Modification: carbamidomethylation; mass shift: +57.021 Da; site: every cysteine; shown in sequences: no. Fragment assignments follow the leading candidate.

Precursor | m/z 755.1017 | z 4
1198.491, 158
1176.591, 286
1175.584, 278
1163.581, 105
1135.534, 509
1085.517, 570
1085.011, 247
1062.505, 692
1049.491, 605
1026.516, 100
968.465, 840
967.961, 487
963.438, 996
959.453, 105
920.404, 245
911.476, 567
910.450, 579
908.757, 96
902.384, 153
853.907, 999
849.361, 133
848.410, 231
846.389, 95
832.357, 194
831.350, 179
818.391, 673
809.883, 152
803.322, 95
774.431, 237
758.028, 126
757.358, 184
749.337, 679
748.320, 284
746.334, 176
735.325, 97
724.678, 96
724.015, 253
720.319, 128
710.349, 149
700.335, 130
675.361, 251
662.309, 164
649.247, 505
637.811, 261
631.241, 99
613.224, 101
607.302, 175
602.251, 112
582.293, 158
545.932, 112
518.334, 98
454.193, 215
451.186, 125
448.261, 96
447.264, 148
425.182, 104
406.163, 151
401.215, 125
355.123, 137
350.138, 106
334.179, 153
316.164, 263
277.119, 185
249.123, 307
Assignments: 675.361: y5; 774.431: y6; 1026.516: y8; 1163.581: y9; 582.293: y9^2+; 710.349: y11^2+; 818.391: y13^2+; 545.932: y13^3+; 853.907: y14^2+; 910.450: y15^2+; 607.302: y15^3+; 967.961: y16^2+; 1049.491: y17^2+; 1085.011: y18^2+; 1135.534: y19^2+; 757.358: y19^3+; 277.119: b2; 406.163: b3; 649.247: b5; 748.320: b6; 849.361: b7; 920.404: b8; 1198.491: b10; 637.811: y10-17^2+; 809.883: y13-17^2+; 959.453: y16-17^2+; 631.241: b5-18; 831.350: b7-18; 902.384: b8-18; 249.123: a2; 720.319: a6; 451.186: internal TAYD; 968.465: y16^2+ iso1; 1085.517: y18^2+ iso1
Call: FEEQDVTAYDLAESQQHDHVCQVLR - confident, 99%
PTMs: only the fixed ones
Chemical formula: C128H193N37O46S
Monoisotopic mass: 3016.3621 Da
Precursor error: +5.2 ppm
Bonds covered: 15 of 24
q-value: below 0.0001
Neutral mass: 3016.378 Da
Order not shown by the fragments: F1-E2, Q4-D5, E13-S14, D18-H19, C21-R25

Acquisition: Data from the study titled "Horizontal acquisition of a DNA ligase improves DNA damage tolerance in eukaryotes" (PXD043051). The sample was obtained from Adineta vaga. The sample: material: whole animal soluble protein extract. Enzyme: trypsin. The mass spectrometer used for acquisition was timsTOF Pro.